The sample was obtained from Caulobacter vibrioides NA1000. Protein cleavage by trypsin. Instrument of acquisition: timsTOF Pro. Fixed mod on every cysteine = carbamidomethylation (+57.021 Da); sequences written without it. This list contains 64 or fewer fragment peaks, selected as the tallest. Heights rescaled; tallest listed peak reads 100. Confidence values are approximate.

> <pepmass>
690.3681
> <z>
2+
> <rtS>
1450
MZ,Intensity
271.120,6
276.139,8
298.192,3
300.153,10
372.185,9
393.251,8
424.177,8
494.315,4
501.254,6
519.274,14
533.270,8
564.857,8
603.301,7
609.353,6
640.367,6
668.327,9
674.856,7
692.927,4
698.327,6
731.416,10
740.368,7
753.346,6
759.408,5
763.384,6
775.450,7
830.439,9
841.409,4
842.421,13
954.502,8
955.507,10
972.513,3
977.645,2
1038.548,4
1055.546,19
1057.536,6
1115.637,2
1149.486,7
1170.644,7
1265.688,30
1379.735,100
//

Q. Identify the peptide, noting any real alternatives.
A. GGPITLTHAEVER (0.99)

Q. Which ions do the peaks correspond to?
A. int(AEV) = 300.153, y9-H2O(2+) = 519.274, y5 = 603.301, b7 = 640.367, y6 = 740.368, b8-H2O = 759.408, b9-H2O = 830.439, y7 = 841.409, y8 = 954.502, y9 = 1055.546, y11 = 1265.688, precursor = 1379.735

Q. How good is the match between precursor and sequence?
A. +0.8 ppm, based on a calculated m/z of 690.3675.

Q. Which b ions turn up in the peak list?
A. b7.

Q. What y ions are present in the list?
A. y5, y6, y7, y8, y9 and y11.